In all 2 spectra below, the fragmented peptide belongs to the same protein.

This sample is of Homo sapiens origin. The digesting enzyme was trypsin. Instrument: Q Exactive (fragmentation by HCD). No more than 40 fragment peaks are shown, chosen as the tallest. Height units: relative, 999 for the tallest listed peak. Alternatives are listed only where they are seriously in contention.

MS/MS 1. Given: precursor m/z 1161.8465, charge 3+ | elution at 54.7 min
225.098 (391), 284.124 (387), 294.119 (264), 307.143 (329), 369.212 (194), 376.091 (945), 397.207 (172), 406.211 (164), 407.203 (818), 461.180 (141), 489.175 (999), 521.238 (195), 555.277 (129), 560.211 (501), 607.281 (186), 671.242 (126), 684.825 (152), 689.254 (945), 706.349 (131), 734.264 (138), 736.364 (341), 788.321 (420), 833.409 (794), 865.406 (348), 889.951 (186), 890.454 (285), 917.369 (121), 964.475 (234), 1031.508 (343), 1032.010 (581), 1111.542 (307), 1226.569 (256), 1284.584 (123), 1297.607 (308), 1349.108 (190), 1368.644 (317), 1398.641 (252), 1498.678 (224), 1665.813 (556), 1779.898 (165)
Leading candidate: SHC[Trioxidation]IAEVENDEM[Oxidation]PADLPSLAADFVESKDVC[Carbamidomethyl]K
Certainty: 90%
Explained peaks:
  225.098 b2
  284.124 PAD internal
  307.143 y2
  369.212 PSLA internal
  376.091 b3
  397.207 PADL internal
  406.211 y3
  461.180 a4
  489.175 b4
  521.238 y4
  555.277 PSLAAD internal
  560.211 b5
  671.242 b6-H2O
  684.825 y12 2+
  689.254 b6
  736.364 y6
  788.321 b7
  833.409 y15 2+
  865.406 y7
  889.951 y16 2+
  890.454 y16 2+ M+1
  917.369 b8
  964.475 y8
  1031.508 y19 2+
  1032.010 y19 2+ M+1
  1111.542 y9
  1226.569 y10
  1297.607 y11
  1368.644 y12
  1665.813 y15

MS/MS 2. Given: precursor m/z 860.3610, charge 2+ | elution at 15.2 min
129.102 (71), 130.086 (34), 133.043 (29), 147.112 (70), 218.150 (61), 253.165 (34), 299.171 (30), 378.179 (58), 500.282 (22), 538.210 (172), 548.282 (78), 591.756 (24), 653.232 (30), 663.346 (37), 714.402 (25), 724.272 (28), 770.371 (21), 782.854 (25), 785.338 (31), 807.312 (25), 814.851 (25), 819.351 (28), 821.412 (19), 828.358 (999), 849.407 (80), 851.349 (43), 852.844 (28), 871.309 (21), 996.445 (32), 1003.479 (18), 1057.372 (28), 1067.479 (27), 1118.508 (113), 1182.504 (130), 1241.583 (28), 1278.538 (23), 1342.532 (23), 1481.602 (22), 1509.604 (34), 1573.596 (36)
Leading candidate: LRETYGEM[Oxidation]ADC[Carbamidomethyl]C[Carbamidomethyl]AK
Certainty: 99%
Explained peaks:
  129.102 y1-H2O
  130.086 y1-NH3
  133.043 imm C(cam)
  147.112 y1
  218.150 y2
  253.165 b2-NH3
  378.179 y3
  500.282 b4
  538.210 y4
  591.756 b10 2+
  653.232 y5
  663.346 b5
  724.272 y6
  807.312 y7-CH4SO
  821.412 a7
  828.358 p-CH4SO 2+
  849.407 b7
  851.349 p-H2O 2+
  871.309 y7
  996.445 b8
  1003.479 b9-CH4SO
  1057.372 y9
  1067.479 b9
  1118.508 b10-CH4SO
  1182.504 b10
  1278.538 b11-CH4SO
  1342.532 b11
  1509.604 b13-CH4SO
  1573.596 b13

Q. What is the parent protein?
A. Albumin (ALB, P02768).

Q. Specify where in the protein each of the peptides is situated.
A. LRETYGEMADCCAK (104-117), SHCIAEVENDEMPADLPSLAADFVESKDVCK (311-341).

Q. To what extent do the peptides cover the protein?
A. 45 out of 609 residues (7%).